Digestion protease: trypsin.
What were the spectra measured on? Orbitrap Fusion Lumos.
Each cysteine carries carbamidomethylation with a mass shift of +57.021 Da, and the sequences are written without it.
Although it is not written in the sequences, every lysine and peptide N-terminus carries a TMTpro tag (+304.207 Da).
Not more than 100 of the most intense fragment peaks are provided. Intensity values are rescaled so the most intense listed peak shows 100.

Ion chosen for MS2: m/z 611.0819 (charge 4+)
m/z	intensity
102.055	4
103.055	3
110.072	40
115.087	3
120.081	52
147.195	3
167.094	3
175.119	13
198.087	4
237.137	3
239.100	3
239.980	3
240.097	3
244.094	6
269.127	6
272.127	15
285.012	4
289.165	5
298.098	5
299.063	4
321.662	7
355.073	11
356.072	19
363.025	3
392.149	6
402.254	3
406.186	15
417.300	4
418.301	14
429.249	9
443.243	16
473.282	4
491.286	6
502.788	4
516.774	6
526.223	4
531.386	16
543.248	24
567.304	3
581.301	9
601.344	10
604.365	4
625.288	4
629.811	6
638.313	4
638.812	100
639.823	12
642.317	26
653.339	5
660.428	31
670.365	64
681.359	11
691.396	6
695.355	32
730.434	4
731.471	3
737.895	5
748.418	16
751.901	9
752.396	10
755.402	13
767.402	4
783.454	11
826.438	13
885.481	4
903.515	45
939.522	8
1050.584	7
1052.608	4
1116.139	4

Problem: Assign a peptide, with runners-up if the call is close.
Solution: {"GELSGHFEDLLLAIVHCAR": "99%"}

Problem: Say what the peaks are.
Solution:
* 175.119 = y1
* 406.186 = y3
* 543.248 = y4
* 272.127 = y4^2
* 642.317 = y5
* 321.662 = y5^2
* 755.402 = y6
* 826.438 = y7
* 939.522 = y8
* 1052.608 = y9
* 604.365 = b3
* 691.396 = b4
* 748.418 = b5
* 885.481 = b6
* 443.243 = b6^2
* 516.774 = b7^2
* 581.301 = b8^2
* 638.812 = b9^2
* 695.355 = b10^2
* 751.901 = b11^2
* 526.223 = y4-17
* 625.288 = y5-17
* 629.811 = b9-18^2
* 237.137 = int VH
* 298.098 = int HC
* 392.149 = int FED
* 102.055 = imm(E)
* 110.072 = imm(H)
* 120.081 = imm(F)
* 752.396 = b11^2 isotope

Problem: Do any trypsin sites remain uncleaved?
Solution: Zero missed sites.

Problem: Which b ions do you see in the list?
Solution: b3, b4, b5, b6, b7, b8, b9, b10 and b11.

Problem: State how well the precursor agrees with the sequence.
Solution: Error +5.2 ppm vs. calculated m/z 611.0787.